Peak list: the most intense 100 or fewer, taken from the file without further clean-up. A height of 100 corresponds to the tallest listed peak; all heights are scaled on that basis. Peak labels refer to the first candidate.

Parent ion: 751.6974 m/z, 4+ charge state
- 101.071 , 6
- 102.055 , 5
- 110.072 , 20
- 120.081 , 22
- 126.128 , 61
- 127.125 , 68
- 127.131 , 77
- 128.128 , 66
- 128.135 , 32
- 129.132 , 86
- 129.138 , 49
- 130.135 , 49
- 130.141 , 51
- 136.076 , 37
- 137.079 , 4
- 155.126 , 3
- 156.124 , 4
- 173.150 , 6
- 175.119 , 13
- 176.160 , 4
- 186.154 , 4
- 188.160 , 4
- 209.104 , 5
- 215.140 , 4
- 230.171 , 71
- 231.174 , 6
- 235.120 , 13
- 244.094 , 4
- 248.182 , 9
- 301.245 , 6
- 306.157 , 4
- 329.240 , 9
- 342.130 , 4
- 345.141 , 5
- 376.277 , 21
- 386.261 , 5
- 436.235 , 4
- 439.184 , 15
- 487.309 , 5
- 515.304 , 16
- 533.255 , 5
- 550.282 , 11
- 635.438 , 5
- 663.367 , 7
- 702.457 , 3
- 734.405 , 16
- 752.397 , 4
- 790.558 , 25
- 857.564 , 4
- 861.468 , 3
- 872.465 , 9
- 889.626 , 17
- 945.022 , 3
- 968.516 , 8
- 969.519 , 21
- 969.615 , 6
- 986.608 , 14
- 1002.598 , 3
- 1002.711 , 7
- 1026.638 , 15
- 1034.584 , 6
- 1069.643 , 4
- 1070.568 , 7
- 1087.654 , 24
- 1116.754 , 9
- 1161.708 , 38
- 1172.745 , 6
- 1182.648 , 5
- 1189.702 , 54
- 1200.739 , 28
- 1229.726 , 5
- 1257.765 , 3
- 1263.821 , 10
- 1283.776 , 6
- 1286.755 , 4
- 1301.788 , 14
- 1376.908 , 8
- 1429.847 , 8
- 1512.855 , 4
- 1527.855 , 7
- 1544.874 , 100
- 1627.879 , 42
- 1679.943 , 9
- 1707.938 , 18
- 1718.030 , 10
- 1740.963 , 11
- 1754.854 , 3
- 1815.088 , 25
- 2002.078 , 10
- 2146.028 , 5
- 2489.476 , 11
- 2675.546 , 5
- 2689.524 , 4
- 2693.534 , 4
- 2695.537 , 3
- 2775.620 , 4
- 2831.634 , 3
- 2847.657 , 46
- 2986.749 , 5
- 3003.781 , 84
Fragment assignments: 102.055 Imm-E, 120.081 Imm-F, 126.128 reporter ion, 127.125 reporter ion, 127.131 reporter ion, 128.128 reporter ion, 128.135 reporter ion, 129.132 reporter ion, 129.138 reporter ion, 130.135 reporter ion, 130.141 reporter ion, 136.076 Imm-Y, 137.079 Imm-Y 13C, 230.171 tag ion, 231.174 tag ion 13C, 301.245 a1, 329.240 b1, 342.130 internal PED, 376.277 y1, 386.261 b2, 439.184 internal PPED, 487.309 a3, 515.304 b3, 790.558 y3, 889.626 y4, 969.615 b5, 1002.711 y5, 1026.638 b6, 1116.754 y6, 1161.708 a7, 1189.702 b7, 1263.821 y7, 1286.755 b8, 1376.908 y8, 1512.855 b10, 1627.879 b11, 1718.030 y11, 1740.963 b12, 1815.088 y12, 2002.078 b14, 2489.476 y16, 2675.546 y18, 3003.781 precursor
Proposed peptides: {"[+229.1629]-VGEPK[+229.1629]GYPPEDIFNLVGK[+229.1629]K[+229.1629]": "99%"}
Modifications: a TMT 6/10/11-plex tag on the N-terminus, a TMT 6/10/11-plex tag on K5, a TMT 6/10/11-plex tag on K18 and a TMT 6/10/11-plex tag on K19; Precursor mass error: -0.4 ppm; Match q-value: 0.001

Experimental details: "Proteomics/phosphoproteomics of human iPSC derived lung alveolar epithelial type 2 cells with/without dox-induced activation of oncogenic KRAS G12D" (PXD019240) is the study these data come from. The analysed material came from Homo sapiens. Experimental condition: strain: iPSC line with NKX2-1 GFP and SFTPC tdTomato reporters; material: iPSC-derived alveolar epithelial type 2 cells; genotype: doxycycline-inducible KRAS G12D in AAVS1; extract: whole proteome; tmt mix: doxycycline vs vehicle. The peptides come from proteins digested with trypsin. The instrument used was Q Exactive HF-X. Fragment m/z values are singly charged equivalents where a charge could be assigned, and as recorded otherwise.